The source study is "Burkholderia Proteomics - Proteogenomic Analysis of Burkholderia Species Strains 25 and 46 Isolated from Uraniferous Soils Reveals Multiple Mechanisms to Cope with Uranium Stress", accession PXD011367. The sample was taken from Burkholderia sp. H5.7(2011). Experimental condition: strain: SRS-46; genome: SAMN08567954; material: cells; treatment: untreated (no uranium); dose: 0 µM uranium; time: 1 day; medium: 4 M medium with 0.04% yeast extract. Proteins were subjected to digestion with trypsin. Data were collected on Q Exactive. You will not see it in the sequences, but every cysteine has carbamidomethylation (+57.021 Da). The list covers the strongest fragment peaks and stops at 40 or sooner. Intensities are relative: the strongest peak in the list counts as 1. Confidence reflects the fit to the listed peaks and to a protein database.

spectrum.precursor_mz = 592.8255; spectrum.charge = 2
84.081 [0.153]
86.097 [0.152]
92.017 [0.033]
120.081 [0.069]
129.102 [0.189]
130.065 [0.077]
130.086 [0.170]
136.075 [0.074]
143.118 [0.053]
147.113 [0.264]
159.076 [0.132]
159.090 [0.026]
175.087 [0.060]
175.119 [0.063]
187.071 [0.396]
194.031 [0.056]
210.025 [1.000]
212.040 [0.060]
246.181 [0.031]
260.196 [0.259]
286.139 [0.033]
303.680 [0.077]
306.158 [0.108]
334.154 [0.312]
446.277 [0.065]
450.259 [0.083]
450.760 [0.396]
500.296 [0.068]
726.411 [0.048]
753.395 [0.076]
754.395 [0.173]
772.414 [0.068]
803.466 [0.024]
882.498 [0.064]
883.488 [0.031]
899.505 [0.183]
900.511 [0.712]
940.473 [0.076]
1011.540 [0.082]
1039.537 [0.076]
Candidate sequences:
#1 DAVPVRDWVK, 0.98
Formula: C54H85N15O15
Calculated mass: 1183.6350 Da
Error: +1.3 ppm
Matched intensity: 29%
Neutral mass: 1183.636 Da
Labelled peaks:
84.081 K-17 immonium
129.102 y1-18
130.086 y1-17
147.113 y1
159.076 a2
159.090 W immonium
187.071 b2
246.181 y2
286.139 b3
450.259 y7^2+
753.395 b7
899.505 y7